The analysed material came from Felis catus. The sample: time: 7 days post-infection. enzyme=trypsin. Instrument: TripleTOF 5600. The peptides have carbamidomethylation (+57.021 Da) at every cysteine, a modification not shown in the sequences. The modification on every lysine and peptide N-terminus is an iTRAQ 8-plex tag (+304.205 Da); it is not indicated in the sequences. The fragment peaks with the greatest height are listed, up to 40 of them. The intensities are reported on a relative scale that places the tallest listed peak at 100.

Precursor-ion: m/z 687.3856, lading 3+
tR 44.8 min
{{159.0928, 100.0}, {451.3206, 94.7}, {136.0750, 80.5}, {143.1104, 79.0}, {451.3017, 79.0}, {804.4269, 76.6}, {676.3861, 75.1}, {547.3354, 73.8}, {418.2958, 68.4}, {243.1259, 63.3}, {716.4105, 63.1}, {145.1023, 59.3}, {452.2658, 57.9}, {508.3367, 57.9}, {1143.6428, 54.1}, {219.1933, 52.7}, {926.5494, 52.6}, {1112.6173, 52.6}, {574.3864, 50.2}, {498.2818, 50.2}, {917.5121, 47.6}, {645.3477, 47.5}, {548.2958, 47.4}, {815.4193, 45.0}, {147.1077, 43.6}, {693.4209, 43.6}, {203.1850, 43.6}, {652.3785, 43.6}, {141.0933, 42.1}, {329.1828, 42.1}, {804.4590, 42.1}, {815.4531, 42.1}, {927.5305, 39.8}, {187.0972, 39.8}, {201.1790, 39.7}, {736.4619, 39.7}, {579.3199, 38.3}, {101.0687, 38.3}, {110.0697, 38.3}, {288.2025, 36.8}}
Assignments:
498.2818 y4+
645.3477 y5+ +F
815.4531 y7+ +VA
1143.6428 y10+ +QSL
418.2958 b1+ +L
547.3354 b2+ +E
676.3861 b3+ +E
804.4269 b4+ +Q
917.5121 b5+ +L
329.1828 internal LQS
110.0697 Imm-H
Best match: LEEQLQSLVAFVHSR
Probability correct: 0.99
Monoisotopic mass: 2059.1369 Da; Precursor error: -0.9 ppm; Explained intensity: 28%; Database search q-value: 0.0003; Protein: Phosphomevalonate kinase (PMVK, A0ABI7YYI8); Residues: 194-208; Taxon: Felis catus; Order not shown by the fragments: Q6-L8, V9-A10, V12-R15